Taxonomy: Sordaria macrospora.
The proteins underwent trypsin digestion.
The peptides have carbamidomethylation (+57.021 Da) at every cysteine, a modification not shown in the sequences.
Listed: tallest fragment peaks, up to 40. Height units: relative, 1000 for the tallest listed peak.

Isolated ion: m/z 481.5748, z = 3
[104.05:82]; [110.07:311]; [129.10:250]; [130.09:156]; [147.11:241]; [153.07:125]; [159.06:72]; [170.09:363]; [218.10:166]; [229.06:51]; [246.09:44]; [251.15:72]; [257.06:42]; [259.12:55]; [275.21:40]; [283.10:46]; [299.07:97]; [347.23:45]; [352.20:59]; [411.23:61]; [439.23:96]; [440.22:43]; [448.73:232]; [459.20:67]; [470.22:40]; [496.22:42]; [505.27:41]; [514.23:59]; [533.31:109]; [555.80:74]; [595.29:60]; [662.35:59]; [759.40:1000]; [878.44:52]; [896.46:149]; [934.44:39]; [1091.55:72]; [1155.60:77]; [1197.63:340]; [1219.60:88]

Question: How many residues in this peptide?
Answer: 12 amino acid residues.

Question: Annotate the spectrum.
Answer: y1 147.11, y3 347.23, y4 533.31, y5 662.35, y6 759.40, y7 896.46, y7++ 448.73, y8++ 505.27, y9++ 555.80, y10 1197.63, b2 246.09, y1-H2O 129.10, y1-NH3 130.09, y7-NH3++ 440.22, b2-NH3 229.06, a2 218.10, IH internal 251.15, TIH internal 352.20, STIH internal 439.23, PEWT internal 514.23, Imm-M 104.05, Imm-H 110.07

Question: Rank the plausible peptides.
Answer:
1) NMSTIHPEWTVK 0.99

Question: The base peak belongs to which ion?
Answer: Peak m/z 759.40 -> y6: the last 6 residues (PEWTVK), charge 1+.